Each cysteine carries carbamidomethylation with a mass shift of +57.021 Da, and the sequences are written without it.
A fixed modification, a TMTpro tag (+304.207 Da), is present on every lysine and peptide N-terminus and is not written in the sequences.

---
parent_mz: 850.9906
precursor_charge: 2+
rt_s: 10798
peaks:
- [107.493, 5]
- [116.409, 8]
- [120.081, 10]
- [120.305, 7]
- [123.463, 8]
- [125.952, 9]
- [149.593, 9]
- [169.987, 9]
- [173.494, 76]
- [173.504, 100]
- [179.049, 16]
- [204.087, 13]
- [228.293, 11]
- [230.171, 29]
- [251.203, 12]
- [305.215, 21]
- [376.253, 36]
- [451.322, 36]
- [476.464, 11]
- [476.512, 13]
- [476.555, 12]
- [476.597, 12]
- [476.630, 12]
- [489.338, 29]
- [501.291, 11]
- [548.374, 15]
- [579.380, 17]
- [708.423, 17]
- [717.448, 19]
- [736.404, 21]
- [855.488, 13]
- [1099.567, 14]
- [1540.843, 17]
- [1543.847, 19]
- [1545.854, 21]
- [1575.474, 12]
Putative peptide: AIIDEFEQK (very high)
Calculated monoisotopic mass: 1699.9642 Da | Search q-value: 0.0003 | From protein: Condensin complex subunit 1 (Ncapd2, Q8K2Z4) | Residues: 1270-1278 | Taxon: Mus musculus
Ions assigned:
y1+ +K 451.322
y2+ +Q 579.380
y3+ +E 708.423
y4+ +F 855.488
y6+ +DE 1099.567
b1+ +A 376.253
b2+ +I 489.338
b4+ +ID 717.448
immonium F 120.081
intact tag 305.215

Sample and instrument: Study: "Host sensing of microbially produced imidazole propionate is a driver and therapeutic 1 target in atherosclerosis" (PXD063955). The biological material was derived from Mus musculus. Proteolysis was carried out with trypsin. Fragment spectra were generated by HCD and measured on Orbitrap Fusion.